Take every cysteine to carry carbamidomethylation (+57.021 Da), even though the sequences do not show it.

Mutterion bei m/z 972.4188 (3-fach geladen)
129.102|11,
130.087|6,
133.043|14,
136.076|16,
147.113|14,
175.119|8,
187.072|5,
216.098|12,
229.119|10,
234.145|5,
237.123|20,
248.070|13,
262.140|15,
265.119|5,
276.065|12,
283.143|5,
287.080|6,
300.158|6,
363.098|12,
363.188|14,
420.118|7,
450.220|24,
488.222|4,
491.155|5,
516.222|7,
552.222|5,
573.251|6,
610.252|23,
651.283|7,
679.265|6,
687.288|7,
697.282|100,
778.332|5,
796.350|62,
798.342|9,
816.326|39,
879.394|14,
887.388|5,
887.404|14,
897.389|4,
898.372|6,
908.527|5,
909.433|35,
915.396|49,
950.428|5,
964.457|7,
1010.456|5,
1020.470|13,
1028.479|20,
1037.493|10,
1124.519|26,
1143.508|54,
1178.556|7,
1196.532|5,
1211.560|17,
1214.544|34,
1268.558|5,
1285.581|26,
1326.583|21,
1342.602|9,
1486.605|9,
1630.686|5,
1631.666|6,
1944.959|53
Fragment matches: 147.113 is y(1)+, 262.140 is y(2)+, 363.188 is y(3)+, 450.220 is y(4)+, 610.252 is y(5)+, 697.282 is y(6)+, 796.350 is y(7)+, 909.433 is y(8)+, 1037.493 is y(9)+, 1124.519 is y(10)+, 1211.560 is y(11)+, 1326.583 is y(12)+, 1486.605 is y(13)+, 265.119 is b(2)+, 516.222 is b(5)+, 687.288 is b(7)+, 816.326 is b(8)+, 915.396 is b(9)+, 1028.479 is b(10)+, 1143.508 is b(11)+, 1214.544 is b(12)+, 1285.581 is b(13)+, 1342.602 is b(14)+, 129.102 is y(1)-H2O+, 130.087 is y(1)-NH3+, 1020.470 is y(9)-NH3+, 897.389 is b(9)-H2O+, 898.372 is b(9)-NH3+, 1196.532 is b(12)-H2O+, 1268.558 is b(13)-NH3+, 237.123 is a(2)+, 488.222 is a(5)+, 887.404 is a(9)+, 187.072 is internal DA, 216.098 is internal SQ, 229.119 is internal EV, 248.070 is internal SC, 276.065 is internal CD, 363.098 is internal SCD, 420.118 is internal GSCD, 133.043 is immonium C(cam), 136.076 is immonium Y
Ranked matches:
1) TYGGHGNEVLDAAGSCDSSQIVSCSTDK, 0.99
PTMs: only the fixed ones
Formula: C116H183N35O49S2
Monoisotopic mass: 2914.2345 Da
Error: +0.0 ppm
Share of listed intensity explained: 81%
Bonds covered: 23 of 27
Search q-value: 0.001
Source protein: WD repeat domain-containing protein 83 (SFRICE_021400, A0A2H1WMP7)
Location: 54-81
Protein's organism: Spodoptera frugiperda
Observed mass: 2914.235 Da
Order not shown by the fragments: T1-Y2, G3-H5, G6-N7

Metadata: Species in the dataset: Spodoptera frugiperda and Trichoplusia ni. The sample: strain: Sf21; material: cells; extract: tryptic peptides, high pH reversed-phase prefractionated; method: MaxQuant Andromeda peak list, HCD FTMS. Proteins were subjected to digestion with trypsin. Fragments with a clear isotope pattern were recalculated as singly charged ions.